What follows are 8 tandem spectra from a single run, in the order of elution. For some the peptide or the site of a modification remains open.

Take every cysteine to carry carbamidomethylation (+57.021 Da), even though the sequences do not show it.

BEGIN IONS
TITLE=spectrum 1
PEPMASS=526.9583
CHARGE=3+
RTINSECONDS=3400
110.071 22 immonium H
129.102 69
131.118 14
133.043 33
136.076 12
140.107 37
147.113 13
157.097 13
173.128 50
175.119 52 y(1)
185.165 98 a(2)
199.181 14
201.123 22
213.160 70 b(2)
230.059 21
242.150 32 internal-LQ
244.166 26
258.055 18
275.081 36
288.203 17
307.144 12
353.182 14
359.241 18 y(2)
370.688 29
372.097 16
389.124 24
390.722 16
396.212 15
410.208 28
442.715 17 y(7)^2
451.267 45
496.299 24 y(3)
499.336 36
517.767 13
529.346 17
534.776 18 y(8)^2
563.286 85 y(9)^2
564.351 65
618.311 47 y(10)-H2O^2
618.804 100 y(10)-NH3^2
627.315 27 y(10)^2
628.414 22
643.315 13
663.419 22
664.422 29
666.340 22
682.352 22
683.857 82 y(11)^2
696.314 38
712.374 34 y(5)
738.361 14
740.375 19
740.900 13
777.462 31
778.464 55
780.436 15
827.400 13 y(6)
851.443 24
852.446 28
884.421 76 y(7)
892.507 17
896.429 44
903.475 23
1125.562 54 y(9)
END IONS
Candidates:
* VLLQGK(prop)GDSEHK(prop)R (90%)
Molecular formula: C68H115N21O22
Calculated monoisotopic mass: 1577.8526 Da
Precursor mass error: +0.3 ppm
Protein: Myosin-9 (MYH9, P35579)

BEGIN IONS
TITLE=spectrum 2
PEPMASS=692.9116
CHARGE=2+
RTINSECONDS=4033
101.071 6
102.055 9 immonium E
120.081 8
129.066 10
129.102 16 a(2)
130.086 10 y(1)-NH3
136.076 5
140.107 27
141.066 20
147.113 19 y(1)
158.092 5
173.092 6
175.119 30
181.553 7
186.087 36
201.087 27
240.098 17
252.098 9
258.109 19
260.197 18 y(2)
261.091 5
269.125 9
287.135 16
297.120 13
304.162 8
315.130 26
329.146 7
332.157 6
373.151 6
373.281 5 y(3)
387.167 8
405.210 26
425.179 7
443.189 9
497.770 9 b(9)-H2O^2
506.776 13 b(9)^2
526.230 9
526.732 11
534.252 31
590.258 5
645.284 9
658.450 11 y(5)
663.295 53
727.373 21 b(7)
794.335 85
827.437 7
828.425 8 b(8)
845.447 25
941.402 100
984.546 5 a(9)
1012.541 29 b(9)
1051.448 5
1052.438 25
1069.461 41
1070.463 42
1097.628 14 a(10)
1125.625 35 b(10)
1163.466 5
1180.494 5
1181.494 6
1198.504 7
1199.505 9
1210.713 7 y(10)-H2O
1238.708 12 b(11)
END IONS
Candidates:
* VGGRLEDTK(prop)LIK (40%)
* something unlisted (60%)

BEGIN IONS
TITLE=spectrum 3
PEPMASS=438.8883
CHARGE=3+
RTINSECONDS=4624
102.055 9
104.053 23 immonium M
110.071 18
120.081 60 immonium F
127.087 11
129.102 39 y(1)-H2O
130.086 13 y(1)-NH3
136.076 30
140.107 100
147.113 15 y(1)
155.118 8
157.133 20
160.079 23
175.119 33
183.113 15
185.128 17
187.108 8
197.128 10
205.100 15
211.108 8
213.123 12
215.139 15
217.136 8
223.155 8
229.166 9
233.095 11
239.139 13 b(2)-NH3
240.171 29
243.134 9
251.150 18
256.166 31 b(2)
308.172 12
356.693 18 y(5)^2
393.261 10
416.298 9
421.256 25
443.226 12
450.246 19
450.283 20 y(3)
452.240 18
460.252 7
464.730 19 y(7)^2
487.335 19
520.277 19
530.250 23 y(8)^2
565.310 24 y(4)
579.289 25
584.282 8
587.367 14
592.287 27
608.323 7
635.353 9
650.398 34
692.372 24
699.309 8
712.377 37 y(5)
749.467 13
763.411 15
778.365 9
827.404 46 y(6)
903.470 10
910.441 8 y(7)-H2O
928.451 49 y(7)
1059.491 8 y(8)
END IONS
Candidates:
* AK(prop)MTDFDRFK (90%)
Molecular formula: C59H91N15O17S
Calculated monoisotopic mass: 1313.6438 Da
Precursor mass error: -0.6 ppm
Protein: Large ribosomal subunit protein eL14 (RPL14, P50914)

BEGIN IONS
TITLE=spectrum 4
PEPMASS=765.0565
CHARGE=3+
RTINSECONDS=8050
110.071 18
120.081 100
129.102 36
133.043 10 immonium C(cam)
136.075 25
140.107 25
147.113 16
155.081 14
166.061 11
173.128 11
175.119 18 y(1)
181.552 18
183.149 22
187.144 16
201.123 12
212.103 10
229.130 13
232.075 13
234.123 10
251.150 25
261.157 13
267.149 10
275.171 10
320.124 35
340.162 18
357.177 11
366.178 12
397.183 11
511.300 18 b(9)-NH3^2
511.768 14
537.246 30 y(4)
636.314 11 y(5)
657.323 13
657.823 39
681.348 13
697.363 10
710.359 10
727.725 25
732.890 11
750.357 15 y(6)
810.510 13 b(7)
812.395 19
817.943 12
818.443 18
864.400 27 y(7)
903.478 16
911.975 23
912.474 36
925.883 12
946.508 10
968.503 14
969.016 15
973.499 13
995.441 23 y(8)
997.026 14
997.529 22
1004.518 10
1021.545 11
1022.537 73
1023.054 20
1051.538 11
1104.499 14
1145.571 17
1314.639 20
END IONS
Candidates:
* LKDGK(prop)LVVECVMNNVTCTR at M+1 (25%)
* LK(prop)DGKLVVECVMNNVTCTR at M+1 (15%)
* something unlisted (60%)

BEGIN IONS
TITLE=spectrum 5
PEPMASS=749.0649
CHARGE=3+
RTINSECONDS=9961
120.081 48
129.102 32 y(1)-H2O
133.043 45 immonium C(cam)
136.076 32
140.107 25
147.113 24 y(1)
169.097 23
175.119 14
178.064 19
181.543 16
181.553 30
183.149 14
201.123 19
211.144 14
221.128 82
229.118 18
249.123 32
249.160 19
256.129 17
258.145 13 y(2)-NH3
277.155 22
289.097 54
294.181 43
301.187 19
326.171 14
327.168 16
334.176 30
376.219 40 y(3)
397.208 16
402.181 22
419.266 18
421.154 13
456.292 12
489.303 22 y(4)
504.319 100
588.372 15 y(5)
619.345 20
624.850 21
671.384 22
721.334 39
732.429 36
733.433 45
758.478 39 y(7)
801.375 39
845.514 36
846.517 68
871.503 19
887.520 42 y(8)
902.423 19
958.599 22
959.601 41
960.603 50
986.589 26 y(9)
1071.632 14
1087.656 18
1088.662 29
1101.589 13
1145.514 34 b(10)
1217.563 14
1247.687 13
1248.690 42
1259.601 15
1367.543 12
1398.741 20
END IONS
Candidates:
* K(prop)LGGTIDDCELVEGLVLTQK at M+1 (40%)
* something unlisted (60%)

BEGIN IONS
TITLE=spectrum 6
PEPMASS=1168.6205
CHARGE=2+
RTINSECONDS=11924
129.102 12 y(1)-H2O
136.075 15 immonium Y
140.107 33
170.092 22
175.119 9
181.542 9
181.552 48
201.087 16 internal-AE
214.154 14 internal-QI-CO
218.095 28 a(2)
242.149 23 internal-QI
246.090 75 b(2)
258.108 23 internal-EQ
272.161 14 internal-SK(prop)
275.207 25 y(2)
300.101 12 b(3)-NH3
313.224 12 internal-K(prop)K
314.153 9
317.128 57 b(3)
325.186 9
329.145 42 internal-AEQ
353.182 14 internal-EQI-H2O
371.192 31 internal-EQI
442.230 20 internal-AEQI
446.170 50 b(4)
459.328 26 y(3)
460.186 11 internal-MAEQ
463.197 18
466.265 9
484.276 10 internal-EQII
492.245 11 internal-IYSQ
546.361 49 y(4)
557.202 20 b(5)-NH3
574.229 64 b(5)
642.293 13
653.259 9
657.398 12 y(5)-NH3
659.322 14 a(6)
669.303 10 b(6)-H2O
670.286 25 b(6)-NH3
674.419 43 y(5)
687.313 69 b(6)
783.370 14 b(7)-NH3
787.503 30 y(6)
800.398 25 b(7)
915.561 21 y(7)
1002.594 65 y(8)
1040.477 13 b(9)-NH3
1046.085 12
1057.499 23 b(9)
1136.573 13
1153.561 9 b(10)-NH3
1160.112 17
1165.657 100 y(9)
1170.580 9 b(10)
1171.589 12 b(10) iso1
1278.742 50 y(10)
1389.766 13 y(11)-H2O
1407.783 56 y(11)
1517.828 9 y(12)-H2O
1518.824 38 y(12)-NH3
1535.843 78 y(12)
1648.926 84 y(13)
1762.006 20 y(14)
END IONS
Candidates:
* NMAEQIIQEIYSQIQSK(prop)KK at M+1 (75%)
* NMAEQIIQEIYSQIQSKK(prop)K at M+1 (15%)
Protein: Transketolase (TKT, P29401)

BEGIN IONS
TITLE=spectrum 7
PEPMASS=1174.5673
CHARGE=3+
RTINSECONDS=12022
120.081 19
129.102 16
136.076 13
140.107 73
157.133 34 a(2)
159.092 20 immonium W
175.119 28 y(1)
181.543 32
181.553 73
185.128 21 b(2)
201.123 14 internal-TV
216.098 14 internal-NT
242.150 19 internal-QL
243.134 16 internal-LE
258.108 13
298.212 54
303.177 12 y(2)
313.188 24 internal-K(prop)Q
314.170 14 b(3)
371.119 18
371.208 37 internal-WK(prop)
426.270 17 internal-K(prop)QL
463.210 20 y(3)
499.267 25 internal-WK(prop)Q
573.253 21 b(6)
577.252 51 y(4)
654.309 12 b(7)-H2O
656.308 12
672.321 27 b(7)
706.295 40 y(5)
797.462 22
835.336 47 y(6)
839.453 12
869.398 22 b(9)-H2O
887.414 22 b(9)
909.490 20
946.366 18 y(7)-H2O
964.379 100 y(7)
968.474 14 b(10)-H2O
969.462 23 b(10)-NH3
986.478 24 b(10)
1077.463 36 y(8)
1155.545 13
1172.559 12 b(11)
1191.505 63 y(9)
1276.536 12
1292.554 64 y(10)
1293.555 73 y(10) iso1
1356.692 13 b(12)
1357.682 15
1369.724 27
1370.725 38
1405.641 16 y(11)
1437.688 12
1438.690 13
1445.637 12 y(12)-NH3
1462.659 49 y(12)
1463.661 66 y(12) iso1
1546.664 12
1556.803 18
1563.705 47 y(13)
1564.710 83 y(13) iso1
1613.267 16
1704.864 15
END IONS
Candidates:
* ALESGDVNTVWK(prop)QLSSSVTGLTNIEEENCQR at M+1 (90%)
Molecular formula: C147H238N42O56S
Calculated monoisotopic mass: 3519.6788 Da
Protein: Ras GTPase-activating-like protein IQGAP1 (IQGAP1, P46940)

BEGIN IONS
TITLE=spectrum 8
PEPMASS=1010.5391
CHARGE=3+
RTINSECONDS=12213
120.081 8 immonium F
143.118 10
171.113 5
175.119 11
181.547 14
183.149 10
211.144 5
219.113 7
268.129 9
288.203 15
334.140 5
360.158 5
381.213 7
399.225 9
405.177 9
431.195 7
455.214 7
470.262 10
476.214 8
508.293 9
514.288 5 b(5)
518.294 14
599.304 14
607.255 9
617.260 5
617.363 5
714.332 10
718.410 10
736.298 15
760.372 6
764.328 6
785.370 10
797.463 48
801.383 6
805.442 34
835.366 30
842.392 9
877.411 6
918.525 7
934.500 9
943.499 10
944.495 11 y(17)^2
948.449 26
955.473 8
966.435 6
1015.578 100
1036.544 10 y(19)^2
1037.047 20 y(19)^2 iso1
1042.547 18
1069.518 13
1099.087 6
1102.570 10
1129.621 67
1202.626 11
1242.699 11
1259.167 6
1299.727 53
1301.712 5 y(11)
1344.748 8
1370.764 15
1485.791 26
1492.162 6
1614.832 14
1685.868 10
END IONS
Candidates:
* LATDLLSLMPSLTSGEVAHCAKSFALLK(prop) (40%)
* something unlisted (60%)

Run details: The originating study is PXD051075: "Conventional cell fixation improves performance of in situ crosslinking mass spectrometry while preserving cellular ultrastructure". Species in the dataset: Escherichia coli and Homo sapiens. Live, formaldehyde-fixed or fixed+permeabilized A549 cells labeled with 1 mM NHS ester for 30 min, Tris-quenched, formaldehyde reversed by boiling, SP3 cleanup, trypsin digest, C18 ZipTip; nanoLC C18 50 cm, Orbitrap Eclipse DDA stepped HCD. Sample details: strain: A549; material: cells; treatment: no fixation; dose: 1 mM labeling reagent; time: 30 min labeling; medium: Ham's F-12K with 10% FBS. Proteolytic enzyme: trypsin. Acquisition details: instrument Orbitrap Eclipse, fragmentation HCD.